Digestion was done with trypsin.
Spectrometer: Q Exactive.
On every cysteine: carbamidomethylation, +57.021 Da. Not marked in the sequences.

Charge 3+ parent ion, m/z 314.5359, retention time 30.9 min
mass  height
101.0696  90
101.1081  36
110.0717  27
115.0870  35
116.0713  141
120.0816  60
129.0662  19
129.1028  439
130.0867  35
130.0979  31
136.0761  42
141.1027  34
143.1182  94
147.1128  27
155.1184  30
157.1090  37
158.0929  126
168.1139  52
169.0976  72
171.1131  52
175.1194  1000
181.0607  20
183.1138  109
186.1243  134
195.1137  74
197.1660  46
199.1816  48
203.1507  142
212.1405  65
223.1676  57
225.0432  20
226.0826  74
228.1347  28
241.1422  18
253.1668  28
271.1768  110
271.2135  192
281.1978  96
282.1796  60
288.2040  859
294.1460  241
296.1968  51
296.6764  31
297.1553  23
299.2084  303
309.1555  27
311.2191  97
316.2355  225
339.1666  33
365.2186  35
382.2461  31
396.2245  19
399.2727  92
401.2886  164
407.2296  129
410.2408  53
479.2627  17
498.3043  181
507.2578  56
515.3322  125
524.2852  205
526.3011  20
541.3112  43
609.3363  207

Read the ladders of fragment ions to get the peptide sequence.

Charge 3+ and m/z 314.5359 put the neutral mass of the precursor at 940.586 Da.

y ions read from the C-terminal end; the starting point is water plus a proton (19.018):
y1 175.1194: +156.1016 = R
y2 288.2040: +113.0846 = L/I
y3 401.2886: +113.0846 = L/I
y4 515.3322: +114.0436 = N
Mass difference, last y ion to MH+: 426.26 = residues not identified by this step

We read the b series from the N-terminus, starting from a proton (1.007):
b2 186.1243: +185.1170 = a gap that could be G + K
b3 299.2084: +113.0841 = L/I
b5 541.3112: +242.1028 = a gap that could be N + Q
Gap from the last b ion to MH+ - H2O: 382.27 = residues not identified by this step

From b 299.2084, y 515.3322 and the neutral mass: 128.06 = Q

The steps fix <185.1170>LQNLLR, where a mass stands for residues that they leave open. Read L as L or I.

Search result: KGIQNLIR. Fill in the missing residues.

KG accounts for the 185.1170 gap (calc. 185.116).
Total: 940.582 Da calculated, 940.586 Da from the precursor.

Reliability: 95%
Fragment annotation:
y1: 175.1194
y2: 288.2040
y3: 401.2886
y4: 515.3322
b2: 186.1243
b3: 299.2084
b5: 541.3112
y1-H2O: 157.1090
y1-NH3: 158.0929
y2-NH3: 271.1768
y4-NH3: 498.3043
b2-H2O: 168.1139
b2-NH3: 169.0976
b3-H2O: 281.1978
b3-NH3: 282.1796
b3-H2O^2: 141.1027
b4-NH3: 410.2408
b5-NH3: 524.2852
a1: 101.1081
a3: 271.2135
internal GI-CO: 143.1182
internal GI: 171.1131
internal NL: 228.1347